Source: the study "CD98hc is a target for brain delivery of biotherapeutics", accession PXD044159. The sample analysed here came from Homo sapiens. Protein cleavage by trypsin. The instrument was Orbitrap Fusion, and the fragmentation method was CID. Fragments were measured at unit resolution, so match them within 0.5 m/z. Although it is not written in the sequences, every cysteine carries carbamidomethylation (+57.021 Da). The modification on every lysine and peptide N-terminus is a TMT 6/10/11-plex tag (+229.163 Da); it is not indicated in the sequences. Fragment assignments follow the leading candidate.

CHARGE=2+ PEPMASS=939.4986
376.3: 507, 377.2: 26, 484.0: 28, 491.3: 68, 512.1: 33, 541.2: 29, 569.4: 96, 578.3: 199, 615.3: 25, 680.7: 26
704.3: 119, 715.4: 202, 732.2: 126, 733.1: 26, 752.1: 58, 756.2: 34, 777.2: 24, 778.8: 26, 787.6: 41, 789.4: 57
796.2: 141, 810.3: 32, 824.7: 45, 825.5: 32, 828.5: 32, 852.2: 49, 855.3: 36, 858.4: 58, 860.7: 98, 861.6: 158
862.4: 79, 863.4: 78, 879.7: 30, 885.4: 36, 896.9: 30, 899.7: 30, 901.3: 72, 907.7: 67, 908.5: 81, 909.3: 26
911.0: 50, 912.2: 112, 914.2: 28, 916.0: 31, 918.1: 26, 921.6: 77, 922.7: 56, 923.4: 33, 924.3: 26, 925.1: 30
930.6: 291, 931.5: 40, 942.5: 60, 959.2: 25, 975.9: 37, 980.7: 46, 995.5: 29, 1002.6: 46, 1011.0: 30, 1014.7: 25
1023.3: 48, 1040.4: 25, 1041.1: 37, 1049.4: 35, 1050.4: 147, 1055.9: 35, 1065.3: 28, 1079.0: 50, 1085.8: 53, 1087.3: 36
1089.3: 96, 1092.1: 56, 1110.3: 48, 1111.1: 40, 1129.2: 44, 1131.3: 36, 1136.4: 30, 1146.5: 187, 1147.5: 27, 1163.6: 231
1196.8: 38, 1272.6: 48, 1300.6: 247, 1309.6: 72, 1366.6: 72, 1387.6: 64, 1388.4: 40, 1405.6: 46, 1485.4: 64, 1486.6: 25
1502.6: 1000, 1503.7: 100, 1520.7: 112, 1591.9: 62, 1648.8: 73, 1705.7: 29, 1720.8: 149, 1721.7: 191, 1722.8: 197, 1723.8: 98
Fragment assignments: y1 (376.3); y2 (491.3); y3 (578.3); y4 (715.4); y5 (828.5); y6 (942.5); y8 (1146.5); y9 (1309.6); y10 (1366.6); y12^2 (796.2); b3 (512.1); b4 (569.4); b5 (732.2); b6 (789.4); b8 (1050.4); b9 (1163.6); b10 (1300.6); b11 (1387.6); b12 (1502.6); y5-18 (810.3); a4 (541.2); a5 (704.3); a10 (1272.6); precursor-18^2 (930.6); y1 M+1 (377.2); b5 M+1 (733.1); y8 M+1 (1147.5); b12 M+1 (1503.7)
ID: GPQGYGFNLHSDK
Est. probability: 99%
Competing matches: nothing close
Modifications: only the fixed ones
Monoisotopic mass: 1876.9837 Da
Explained intensity: 53%
Bonds covered: 11 of 12
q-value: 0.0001
Source protein: Na(+)/H(+) exchange regulatory cofactor NHE-RF2 (NHERF2, Q15599)
Residues: 157-169
Species: Homo sapiens
Precursor neutral mass: 1876.983 Da